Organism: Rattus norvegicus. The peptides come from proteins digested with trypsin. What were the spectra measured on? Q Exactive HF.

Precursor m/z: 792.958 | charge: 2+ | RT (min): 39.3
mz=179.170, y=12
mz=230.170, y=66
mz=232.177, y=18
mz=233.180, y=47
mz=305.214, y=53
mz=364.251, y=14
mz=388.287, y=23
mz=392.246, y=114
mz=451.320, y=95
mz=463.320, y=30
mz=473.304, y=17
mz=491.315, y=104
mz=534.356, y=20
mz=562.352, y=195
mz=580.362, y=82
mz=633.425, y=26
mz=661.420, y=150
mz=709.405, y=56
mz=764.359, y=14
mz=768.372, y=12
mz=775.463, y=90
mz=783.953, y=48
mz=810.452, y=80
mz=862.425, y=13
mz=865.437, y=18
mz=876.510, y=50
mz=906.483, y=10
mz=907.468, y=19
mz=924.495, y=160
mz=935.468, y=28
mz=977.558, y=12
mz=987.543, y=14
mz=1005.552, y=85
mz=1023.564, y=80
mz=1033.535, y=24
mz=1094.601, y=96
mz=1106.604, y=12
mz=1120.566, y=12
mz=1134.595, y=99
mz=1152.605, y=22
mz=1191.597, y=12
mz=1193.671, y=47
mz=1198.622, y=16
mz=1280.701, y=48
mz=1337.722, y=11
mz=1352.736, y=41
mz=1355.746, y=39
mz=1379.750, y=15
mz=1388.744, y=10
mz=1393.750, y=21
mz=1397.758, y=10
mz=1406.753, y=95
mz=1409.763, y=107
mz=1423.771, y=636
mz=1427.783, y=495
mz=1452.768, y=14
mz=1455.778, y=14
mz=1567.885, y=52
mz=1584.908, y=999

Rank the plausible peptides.
(tmtpro)-SVAVNTEEK(tmtpro), 0.99

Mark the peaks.
y(1) at 451.320; y(2) at 580.362; y(3) at 709.405; y(4) at 810.452; y(5) at 924.495; y(6) at 1023.564; y(7) at 1094.601; y(8) at 1193.671; b(1) at 392.246; b(2) at 491.315; b(3) at 562.352; b(4) at 661.420; b(5) at 775.463; b(6) at 876.510; b(7) at 1005.552; b(8) at 1134.595; y(5)-H2O at 906.483; y(5)-NH3 at 907.468; b(2)-H2O at 473.304; b(7)-H2O at 987.543; a(1) at 364.251; a(2) at 463.320; a(3) at 534.356; a(4) at 633.425; a(7) at 977.558; a(8) at 1106.604; p-H2O++ at 783.953; p at 1584.908; whole tag at 305.214

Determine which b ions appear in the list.
b1, b2, b3, b4, b5, b6, b7 and b8.